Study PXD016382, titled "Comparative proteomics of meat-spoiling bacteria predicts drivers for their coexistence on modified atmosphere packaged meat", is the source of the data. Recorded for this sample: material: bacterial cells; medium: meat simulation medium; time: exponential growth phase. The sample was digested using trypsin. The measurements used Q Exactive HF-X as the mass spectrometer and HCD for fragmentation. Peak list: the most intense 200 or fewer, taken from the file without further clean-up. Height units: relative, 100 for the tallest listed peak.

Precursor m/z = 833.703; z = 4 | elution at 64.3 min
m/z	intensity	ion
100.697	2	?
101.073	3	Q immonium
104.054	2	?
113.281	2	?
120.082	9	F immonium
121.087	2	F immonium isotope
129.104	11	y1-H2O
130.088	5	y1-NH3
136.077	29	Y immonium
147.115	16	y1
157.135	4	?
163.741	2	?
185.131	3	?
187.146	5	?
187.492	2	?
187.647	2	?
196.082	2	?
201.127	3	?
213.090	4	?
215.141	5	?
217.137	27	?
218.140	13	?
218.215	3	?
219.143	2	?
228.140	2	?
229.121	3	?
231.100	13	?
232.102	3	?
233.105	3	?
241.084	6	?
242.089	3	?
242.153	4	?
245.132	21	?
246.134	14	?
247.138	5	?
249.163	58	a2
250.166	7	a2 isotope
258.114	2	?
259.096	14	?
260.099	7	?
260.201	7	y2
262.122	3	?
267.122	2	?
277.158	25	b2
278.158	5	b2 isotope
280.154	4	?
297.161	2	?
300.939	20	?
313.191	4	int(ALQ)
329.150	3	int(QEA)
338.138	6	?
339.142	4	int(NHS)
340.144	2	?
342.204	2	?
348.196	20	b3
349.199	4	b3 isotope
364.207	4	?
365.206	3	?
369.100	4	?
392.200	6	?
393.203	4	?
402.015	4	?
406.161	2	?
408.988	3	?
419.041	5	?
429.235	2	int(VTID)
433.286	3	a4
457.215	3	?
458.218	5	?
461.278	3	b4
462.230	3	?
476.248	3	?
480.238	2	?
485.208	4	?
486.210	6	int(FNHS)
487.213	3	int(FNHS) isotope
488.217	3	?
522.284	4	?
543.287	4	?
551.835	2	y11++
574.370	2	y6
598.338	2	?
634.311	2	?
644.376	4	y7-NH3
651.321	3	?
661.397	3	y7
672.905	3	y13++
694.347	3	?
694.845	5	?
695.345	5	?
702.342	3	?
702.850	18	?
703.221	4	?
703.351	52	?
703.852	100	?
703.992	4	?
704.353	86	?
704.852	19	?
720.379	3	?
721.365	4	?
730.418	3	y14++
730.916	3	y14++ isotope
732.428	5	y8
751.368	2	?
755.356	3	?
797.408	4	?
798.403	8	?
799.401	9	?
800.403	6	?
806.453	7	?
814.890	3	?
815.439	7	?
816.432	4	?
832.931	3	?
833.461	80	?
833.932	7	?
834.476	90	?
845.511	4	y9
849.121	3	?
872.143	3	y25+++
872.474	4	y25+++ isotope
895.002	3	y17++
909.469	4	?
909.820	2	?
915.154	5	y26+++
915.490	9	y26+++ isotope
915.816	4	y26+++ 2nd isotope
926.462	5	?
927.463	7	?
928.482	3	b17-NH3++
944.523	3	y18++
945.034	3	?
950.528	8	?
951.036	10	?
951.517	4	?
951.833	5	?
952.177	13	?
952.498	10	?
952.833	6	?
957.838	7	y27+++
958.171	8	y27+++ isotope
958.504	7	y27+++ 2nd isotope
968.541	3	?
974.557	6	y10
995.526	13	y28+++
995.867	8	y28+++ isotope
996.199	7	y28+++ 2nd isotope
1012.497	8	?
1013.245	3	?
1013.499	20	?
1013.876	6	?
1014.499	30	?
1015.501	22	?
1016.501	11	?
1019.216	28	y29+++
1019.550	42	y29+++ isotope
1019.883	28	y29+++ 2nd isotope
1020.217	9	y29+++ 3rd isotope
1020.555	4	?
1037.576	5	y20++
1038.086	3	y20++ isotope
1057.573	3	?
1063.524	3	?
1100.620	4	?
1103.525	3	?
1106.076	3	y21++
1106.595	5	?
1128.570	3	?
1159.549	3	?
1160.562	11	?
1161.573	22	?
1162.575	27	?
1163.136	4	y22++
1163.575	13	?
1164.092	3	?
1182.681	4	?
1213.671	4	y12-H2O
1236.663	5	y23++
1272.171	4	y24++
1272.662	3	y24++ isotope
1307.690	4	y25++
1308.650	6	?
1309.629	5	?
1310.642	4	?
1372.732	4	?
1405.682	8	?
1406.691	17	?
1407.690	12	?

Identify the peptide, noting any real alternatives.
#1 YIALQEAAFNHSVVTIDDLEKEIASGSAVIK - 99%

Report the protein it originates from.
GNAT family N-acetyltransferase (RAK27_09925, A0AAW9JTX9, Carnobacterium maltaromaticum), residues 142 to 172.

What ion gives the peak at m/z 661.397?
Peak m/z 661.397 -> y7: the last 7 residues (SGSAVIK), charge 1+.